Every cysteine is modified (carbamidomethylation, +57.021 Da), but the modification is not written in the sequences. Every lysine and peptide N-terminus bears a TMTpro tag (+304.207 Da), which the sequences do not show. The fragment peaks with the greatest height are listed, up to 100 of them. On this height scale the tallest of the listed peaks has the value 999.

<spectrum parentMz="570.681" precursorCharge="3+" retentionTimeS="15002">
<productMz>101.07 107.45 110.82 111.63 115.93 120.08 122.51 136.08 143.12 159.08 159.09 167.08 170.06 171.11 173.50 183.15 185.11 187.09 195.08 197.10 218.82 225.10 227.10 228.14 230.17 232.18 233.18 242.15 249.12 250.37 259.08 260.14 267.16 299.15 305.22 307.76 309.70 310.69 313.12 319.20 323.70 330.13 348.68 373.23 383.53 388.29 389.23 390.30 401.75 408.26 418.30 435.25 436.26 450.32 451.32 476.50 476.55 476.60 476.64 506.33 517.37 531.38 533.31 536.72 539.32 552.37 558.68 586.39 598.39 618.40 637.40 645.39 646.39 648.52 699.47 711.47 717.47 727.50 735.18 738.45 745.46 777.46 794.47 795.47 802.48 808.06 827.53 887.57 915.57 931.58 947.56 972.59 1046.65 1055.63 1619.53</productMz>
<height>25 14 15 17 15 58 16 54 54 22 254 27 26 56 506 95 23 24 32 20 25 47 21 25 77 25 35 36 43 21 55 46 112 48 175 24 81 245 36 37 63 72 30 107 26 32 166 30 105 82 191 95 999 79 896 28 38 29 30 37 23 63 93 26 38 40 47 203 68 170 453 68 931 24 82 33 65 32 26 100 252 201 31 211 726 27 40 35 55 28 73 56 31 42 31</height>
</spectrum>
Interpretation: MPIVGLGTWK (confidence 0.65) or MPLVGLGTWK (confidence 0.35)
I/L variants: identical fragment masses.
Peak identities under the best match: y1 = 451.32 | y2 = 637.40 | y2++ = 319.20 | y3 = 738.45 | y4 = 795.47 | b1 = 436.26 | b2 = 533.31 | b3 = 646.39 | b4 = 745.46 | b5 = 802.48 | b6 = 915.57 | b7 = 972.59 | y2-NH3++ = 310.69 | y4-H2O = 777.46 | y4-H2O++ = 389.23 | y6-H2O = 947.56 | b8-H2O = 1055.63 | a1 = 408.26 | a3 = 618.40 | a4 = 717.47 | a6 = 887.57 | GL-CO internal = 143.12 | GT internal = 159.08 | GL internal = 171.11 | GLG internal = 228.14 | W immonium = 159.09 | whole tag = 305.22

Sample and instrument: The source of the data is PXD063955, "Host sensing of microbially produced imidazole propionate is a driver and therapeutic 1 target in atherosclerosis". The sample is from Mus musculus. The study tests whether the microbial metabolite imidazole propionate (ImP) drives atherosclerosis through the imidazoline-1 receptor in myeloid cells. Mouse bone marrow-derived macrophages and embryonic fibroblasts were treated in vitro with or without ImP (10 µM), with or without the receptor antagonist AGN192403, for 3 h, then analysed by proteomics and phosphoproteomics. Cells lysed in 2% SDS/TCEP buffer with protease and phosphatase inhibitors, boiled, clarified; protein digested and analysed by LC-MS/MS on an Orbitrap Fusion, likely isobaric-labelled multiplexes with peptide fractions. The digestion used trypsin. Data were collected with HCD fragmentation on Orbitrap Fusion.